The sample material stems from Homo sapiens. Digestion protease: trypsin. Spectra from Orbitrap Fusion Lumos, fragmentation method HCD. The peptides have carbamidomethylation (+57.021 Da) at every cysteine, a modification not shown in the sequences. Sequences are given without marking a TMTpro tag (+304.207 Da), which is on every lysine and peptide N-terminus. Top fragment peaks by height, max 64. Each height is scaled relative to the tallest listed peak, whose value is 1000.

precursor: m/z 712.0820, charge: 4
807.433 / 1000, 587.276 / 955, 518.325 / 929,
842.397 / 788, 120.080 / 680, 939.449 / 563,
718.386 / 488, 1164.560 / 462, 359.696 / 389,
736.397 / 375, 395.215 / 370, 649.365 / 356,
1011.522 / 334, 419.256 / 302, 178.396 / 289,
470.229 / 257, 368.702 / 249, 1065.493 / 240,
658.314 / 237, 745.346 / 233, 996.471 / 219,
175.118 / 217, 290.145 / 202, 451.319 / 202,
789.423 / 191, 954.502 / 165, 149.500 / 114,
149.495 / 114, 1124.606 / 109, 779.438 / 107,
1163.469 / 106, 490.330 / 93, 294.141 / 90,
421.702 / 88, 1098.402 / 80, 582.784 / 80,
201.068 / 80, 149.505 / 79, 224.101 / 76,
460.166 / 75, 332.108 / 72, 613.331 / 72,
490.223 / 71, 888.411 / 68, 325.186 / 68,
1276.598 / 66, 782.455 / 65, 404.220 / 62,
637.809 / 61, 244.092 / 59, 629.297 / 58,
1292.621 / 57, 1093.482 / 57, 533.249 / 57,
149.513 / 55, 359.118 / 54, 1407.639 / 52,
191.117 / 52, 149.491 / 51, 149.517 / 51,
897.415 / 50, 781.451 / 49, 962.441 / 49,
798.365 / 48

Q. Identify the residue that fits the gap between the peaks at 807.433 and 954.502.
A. gap=147.069; residue=phenylalanine (F); residue mass=147.068

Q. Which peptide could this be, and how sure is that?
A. NVMSAFGLTDDQVS(ph)GPPSAPAEDR
Confidence: very high, 99%
Next best: nothing close

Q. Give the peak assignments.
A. 175.12 = y1, 290.15 = y2, 490.22 = y4, 587.28 = y5, 294.14 = y5++, 658.31 = y6, 745.35 = y7, 842.40 = y8, 421.70 = y8++, 939.45 = y9, 470.23 = y9++, 996.47 = y10, 1163.47 = y11, 419.26 = b1, 518.33 = b2, 649.37 = b3, 736.40 = b4, 807.43 = b5, 954.50 = b6, 1011.52 = b7, 1124.61 = b8, 1065.49 = y11-H3PO4, 533.25 = y11-H3PO4++, 1164.56 = y12-H3PO4, 582.78 = y12-H3PO4++, 1292.62 = y13-H3PO4, 1407.64 = y14-H3PO4, 897.42 = y18-H3PO4++, 718.39 = b4-H2O, 789.42 = b5-H2O, 490.33 = a2, 779.44 = a5, 244.09 = int DQ, 332.11 = int TDD, 359.12 = int DDQ, 460.17 = int TDDQ, 120.08 = imm(F)

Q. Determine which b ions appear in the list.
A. b1, b2, b3, b4, b5, b6, b7 and b8.

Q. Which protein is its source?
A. Protein TFG (TFG, Q92734), residues 180 to 203.

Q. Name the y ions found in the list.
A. y1, y2, y4, y5, y6, y7, y8, y9, y10 and y11.

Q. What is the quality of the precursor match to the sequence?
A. +0.9 ppm, based on a calculated m/z of 712.0813.